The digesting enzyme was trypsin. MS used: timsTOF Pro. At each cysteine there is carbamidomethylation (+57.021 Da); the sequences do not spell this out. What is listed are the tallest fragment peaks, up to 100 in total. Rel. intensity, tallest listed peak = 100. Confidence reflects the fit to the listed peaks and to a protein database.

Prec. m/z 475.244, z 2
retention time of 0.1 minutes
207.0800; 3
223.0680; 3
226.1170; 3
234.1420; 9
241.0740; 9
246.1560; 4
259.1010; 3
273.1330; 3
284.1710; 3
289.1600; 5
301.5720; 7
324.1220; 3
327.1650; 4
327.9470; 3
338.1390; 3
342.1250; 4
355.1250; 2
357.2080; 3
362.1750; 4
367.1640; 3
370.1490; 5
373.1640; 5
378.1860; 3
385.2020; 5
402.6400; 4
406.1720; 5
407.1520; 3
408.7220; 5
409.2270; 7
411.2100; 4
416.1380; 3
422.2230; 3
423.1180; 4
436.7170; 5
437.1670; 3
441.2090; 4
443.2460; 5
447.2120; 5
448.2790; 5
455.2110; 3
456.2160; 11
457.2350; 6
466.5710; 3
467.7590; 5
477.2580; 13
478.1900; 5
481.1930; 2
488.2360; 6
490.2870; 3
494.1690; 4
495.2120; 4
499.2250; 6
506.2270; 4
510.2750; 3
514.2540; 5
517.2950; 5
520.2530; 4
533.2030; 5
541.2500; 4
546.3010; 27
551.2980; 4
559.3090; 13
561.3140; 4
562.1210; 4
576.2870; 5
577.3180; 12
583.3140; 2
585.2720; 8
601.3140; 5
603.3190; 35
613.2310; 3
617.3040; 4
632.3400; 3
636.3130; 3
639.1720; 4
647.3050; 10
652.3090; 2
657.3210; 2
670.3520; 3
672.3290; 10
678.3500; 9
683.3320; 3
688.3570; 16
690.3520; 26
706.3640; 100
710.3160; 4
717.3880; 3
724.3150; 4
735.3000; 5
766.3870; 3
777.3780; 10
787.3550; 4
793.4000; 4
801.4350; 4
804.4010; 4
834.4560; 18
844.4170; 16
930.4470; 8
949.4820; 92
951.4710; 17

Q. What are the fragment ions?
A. 234.1420 is y2; 448.2790 is y4; 577.3180 is y5; 289.1600 is y5++; 706.3640 is y6; 834.4560 is y7; 559.3090 is y5-H2O; 688.3570 is y6-H2O; 408.7220 is y7-H2O++; 226.1170 is b2-H2O; 949.4820 is parent; 488.2360 is internal KEET

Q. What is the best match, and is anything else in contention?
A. {"DKEETISK": "confident"}

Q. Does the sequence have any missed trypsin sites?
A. 1, after K2.

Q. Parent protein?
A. Fjo12 (fjo12, Q9RB40), residues 25 to 32.